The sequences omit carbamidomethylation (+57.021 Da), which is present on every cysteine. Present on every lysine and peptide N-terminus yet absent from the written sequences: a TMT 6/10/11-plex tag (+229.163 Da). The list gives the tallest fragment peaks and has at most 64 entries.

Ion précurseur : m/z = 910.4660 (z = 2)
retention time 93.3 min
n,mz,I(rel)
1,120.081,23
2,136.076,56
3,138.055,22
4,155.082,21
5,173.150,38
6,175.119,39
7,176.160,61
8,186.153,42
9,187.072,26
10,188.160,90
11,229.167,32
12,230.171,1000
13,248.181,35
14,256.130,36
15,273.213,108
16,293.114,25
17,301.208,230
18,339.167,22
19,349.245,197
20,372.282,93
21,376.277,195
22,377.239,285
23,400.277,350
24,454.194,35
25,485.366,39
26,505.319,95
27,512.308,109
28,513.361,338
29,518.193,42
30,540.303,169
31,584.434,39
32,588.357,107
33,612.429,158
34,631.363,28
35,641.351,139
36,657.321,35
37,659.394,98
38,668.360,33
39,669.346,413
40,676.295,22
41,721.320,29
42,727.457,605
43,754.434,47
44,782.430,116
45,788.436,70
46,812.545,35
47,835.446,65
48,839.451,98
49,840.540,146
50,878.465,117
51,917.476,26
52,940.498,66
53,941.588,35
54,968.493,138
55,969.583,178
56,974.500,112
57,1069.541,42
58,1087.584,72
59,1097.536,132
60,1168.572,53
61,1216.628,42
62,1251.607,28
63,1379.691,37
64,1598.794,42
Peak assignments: y1 (376.28) | y2 (505.32) | b1 (377.24) | b2 (540.30) | b3 (669.35) | b4 (782.43) | b5 (839.45) | b6 (968.49) | b7 (1097.54) | b8 (1168.57) | y3-CH4SO (588.36) | y4-CH4SO (659.39) | y5-CH4SO (788.44) | y6-CH4SO (917.48) | y7-CH4SO (974.50) | y8-CH4SO (1087.58) | y9-CH4SO (1216.63) | y10-CH4SO (1379.69) | b9-CH4SO (1251.61) | a1 (349.25) | a2 (512.31) | a3 (641.35) | a4 (754.43) | a6 (940.50) | a7 (1069.54) | prec-CH4SO++ (878.47) | imm(F) (120.08) | imm(Y) (136.08) | cleaved tag (230.17)
Candidate: FYELGEEAM[Oxidation]EK, very high, 99%
Chemical formula: C76[13C]8H128N14[15N]2O26S
From protein: Potassium voltage-gated channel subfamily A member 1 (Kcna1, P16388)
Position in protein: 119-129
Taxon: Mus musculus
Measured neutral mass: 1818.917 Da

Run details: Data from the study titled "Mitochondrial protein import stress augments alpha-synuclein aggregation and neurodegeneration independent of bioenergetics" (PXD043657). Sample source (organism): Mus musculus. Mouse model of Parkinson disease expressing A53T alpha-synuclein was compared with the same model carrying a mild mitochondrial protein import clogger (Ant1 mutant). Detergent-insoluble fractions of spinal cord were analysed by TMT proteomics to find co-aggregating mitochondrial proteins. Recorded for this sample: material: spinal cord, Triton X-100 insoluble fraction; extract: 0.5% Triton X-100 insoluble fraction. Protease used: trypsin. MS instrument: Orbitrap Fusion Lumos.